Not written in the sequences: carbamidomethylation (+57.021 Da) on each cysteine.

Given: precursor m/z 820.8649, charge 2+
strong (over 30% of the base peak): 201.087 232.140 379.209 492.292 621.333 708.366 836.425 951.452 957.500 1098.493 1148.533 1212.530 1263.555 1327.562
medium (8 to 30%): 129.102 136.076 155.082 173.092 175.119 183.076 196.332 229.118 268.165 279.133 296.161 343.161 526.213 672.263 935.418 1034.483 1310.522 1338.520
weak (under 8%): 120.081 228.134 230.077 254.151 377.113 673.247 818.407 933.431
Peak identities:
m/z 175.119: y1
m/z 232.140: y2
m/z 379.209: y3
m/z 492.292: y4
m/z 621.333: y5
m/z 708.366: y6
m/z 836.425: y7
m/z 951.452: y8
m/z 1098.493: y9
m/z 1212.530: y10
m/z 1327.562: y11
m/z 201.087: b2
m/z 818.407: y7-H2O
m/z 1034.483: y9-CH4SO
m/z 1148.533: y10-CH4SO
m/z 1263.555: y11-CH4SO
m/z 1310.522: y11-NH3
m/z 183.076: b2-H2O
m/z 296.161: b3-H2O
m/z 526.213: b5-NH3
m/z 672.263: b6-H2O
m/z 673.247: b6-NH3
m/z 173.092: a2
m/z 229.118: internal ID
m/z 230.077: internal DN
m/z 343.161: internal IDN
m/z 377.113: internal DNM(ox)
m/z 120.081: immonium F
Peptide: EAIDNM(ox)DQSELFGR (confidence 0.99)
Molecular formula: C67H105N19O27S | Error: +0.3 ppm | Share of listed intensity explained: 87% | Backbone bonds with an ion: 12 of 13 | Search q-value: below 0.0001 | Observed mass: 1639.715 Da | Order not shown by the fragments: E1-A2

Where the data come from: Sample source (organism): Sordaria macrospora. Recorded for this sample: strain: R19027 (wild type); genotype: wild type; genome: PRJNA391581; material: mycelium; time: 7 days; medium: BMM liquid medium; method: trypsin digestion, pH 8. Proteolytic enzyme: trypsin.